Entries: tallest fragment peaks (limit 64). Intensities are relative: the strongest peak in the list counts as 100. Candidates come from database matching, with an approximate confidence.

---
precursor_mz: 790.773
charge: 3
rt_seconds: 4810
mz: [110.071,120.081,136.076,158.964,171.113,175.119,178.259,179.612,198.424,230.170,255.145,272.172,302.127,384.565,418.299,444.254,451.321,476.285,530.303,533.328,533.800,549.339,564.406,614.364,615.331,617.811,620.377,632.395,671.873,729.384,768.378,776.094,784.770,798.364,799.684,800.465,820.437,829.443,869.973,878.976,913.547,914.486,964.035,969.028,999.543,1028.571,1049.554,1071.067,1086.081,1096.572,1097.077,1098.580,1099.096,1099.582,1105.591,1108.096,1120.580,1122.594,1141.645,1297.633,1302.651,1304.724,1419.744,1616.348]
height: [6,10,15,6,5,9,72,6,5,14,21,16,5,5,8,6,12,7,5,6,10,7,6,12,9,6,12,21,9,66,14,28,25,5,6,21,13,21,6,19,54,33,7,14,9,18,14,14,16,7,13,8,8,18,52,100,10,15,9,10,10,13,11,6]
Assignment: (+304.21)-EVVYRDYIDISVAVATPR (99%)
Formula: C101[13C]7H173N25[15N]2O32
Intensity explained: 49%
Species: Mus musculus
Observed mass: 2369.297 Da
Order not shown by the fragments: Y4-R5
Fragment assignments: Y immonium 136.076 | int. VA 171.113 | y1 175.119 | y2-NH3 255.145 | y2 272.172 | y4 444.254 | b5^2 476.285 | b2 533.328 | b6^2 533.800 | y6 614.364 | b7^2 615.331 | b3 632.395 | b8^2 671.873 | b9^2 729.384 | precursor-H2O^3 784.770 | y8 800.465 | b11-H2O^2 820.437 | b11^2 829.443 | y15^2 869.973 | b12^2 878.976 | y9 913.547 | b13^2 914.486 | b14^2 964.035 | y17^2 969.028 | b15^2 999.543 | y10 1028.571 | b6-NH3 1049.554 | b17^2 1098.580 | y11 1141.645 | y12 1304.724 | y13 1419.744

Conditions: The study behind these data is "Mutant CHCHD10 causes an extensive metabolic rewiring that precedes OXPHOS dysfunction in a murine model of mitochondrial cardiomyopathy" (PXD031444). The sample was prepared from Mus musculus. Recorded for this sample: material: heart. The protease here was trypsin. The instrument was Orbitrap Fusion Lumos, and the fragmentation method was HCD.